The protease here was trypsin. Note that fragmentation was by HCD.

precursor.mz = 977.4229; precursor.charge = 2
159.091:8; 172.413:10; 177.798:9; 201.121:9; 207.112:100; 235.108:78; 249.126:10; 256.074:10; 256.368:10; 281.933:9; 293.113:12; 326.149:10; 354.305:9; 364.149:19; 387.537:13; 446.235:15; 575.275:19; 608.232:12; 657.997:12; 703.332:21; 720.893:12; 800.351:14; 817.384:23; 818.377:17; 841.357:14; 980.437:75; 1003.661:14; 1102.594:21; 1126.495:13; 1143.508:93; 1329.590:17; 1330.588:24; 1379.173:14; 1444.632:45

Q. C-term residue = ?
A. K, that is, lysine.

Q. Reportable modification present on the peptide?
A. No reportable modification.

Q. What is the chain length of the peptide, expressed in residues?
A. It has 15 residues.

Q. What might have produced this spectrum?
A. AYEFNWYYNQENGQK
Chance of being right: 0.99
Not ruled out: n/a

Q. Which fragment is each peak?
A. 159.09: imm. W, 207.11: a_2, 235.11: b_2, 293.11: internal-YE, 364.15: b_3, 446.24: y_4, 575.28: y_5, 608.23: b_5-17, 703.33: y_6, 800.35: y_7-17, 817.38: y_7, 980.44: y_8, 1126.50: y_9-17, 1143.51: y_9, 1329.59: y_10, 1330.59: y_10 iso1

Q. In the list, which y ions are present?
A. y4, y5, y6, y7, y8, y9 and y10.